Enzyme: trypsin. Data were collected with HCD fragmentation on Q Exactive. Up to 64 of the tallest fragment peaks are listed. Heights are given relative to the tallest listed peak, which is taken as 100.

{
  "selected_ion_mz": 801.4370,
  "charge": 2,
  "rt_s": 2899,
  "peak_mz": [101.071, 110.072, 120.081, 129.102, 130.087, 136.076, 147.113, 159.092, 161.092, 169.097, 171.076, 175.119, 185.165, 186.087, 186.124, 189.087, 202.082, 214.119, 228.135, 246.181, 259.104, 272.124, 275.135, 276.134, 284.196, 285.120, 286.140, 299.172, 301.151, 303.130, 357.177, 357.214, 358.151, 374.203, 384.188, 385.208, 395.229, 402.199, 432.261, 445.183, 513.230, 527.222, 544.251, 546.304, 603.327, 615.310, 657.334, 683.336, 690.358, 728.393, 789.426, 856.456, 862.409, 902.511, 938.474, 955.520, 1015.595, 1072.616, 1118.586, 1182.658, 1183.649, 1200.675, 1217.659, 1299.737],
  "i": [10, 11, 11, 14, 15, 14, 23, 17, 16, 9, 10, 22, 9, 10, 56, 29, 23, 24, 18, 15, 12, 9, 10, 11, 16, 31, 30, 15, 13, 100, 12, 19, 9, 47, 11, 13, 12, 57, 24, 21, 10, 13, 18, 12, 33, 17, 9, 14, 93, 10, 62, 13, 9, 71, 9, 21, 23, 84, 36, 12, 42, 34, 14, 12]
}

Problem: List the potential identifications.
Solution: {"TSNVQGLLVSGNWVK": "99%"}

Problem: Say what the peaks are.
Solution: 147.113 is y1, 246.181 is y2, 432.261 is y3, 546.304 is y4, 603.327 is y5, 690.358 is y6, 789.426 is y7, 902.511 is y8, 1015.595 is y9, 1072.616 is y10, 1200.675 is y11, 1299.737 is y12, 189.087 is b2, 303.130 is b3, 402.199 is b4, 129.102 is y1-H2O, 130.087 is y1-NH3, 1182.658 is y11-H2O, 1183.649 is y11-NH3, 171.076 is b2-H2O, 285.120 is b3-H2O, 384.188 is b4-H2O, 513.230 is b5-NH3, 683.336 is b7-NH3, 161.092 is a2, 275.135 is a3, 374.203 is a4, 186.087 is internal QG, 186.124 is internal NV-CO, 202.082 is internal SN, 214.119 is internal NV, 228.135 is internal VQ, 259.104 is internal SGN, 284.196 is internal GLL, 299.172 is internal QGL, 301.151 is internal SNV, 357.214 is internal LVSG, 358.151 is internal GNW, 445.183 is internal SGNW, 101.071 is immonium Q, 159.092 is immonium W
Likely interfering peptide: LGDVVYVQLPEVDR, charge 2, m/z 801.43; its peaks: 175.119 is y1, 286.140 is b3, 385.208 is b4, 615.310 is y5, 728.393 is y6, 856.456 is y7, 955.520 is y8, 1118.586 is y9, 1217.659 is y10